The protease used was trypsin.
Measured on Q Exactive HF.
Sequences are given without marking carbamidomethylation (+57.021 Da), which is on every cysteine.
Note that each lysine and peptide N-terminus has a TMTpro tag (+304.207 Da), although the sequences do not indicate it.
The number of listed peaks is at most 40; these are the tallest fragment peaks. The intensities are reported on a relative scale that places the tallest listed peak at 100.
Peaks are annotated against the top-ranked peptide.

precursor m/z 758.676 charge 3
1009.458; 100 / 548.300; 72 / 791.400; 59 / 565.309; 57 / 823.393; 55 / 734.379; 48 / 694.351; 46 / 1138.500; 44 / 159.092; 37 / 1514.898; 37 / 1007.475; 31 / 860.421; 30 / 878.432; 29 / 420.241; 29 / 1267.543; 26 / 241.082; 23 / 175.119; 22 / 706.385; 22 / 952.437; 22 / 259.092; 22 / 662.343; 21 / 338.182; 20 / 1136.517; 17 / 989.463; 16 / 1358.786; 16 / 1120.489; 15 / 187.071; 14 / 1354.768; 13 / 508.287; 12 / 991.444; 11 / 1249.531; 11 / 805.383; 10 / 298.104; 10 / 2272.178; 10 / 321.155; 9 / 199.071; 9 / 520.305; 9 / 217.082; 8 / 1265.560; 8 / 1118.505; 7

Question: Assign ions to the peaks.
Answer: [(159.092, "immonium W"), (175.119, "y1"), (187.071, "EG internal"), (199.071, "SE-H2O internal"), (217.082, "SE internal"), (241.082, "EE-H2O internal"), (259.092, "EE internal"), (321.155, "y2-NH3"), (338.182, "y2"), (420.241, "b1"), (508.287, "y4"), (520.305, "a2"), (548.300, "b2"), (565.309, "y5"), (694.351, "y6"), (706.385, "a3"), (734.379, "b3"), (791.400, "b4"), (805.383, "y7-H2O"), (823.393, "y7"), (860.421, "b5-H2O"), (878.432, "b5"), (952.437, "y8"), (989.463, "b6-H2O"), (991.444, "y9-H2O"), (1007.475, "b6"), (1009.458, "y9"), (1118.505, "b7-H2O"), (1120.489, "y10-H2O"), (1136.517, "b7"), (1138.500, "y10"), (1249.531, "y11-H2O"), (1265.560, "b8"), (1267.543, "y11")]

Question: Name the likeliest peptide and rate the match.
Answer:
1. DQWGSEEEGEEEGGIYR (prob. 0.99)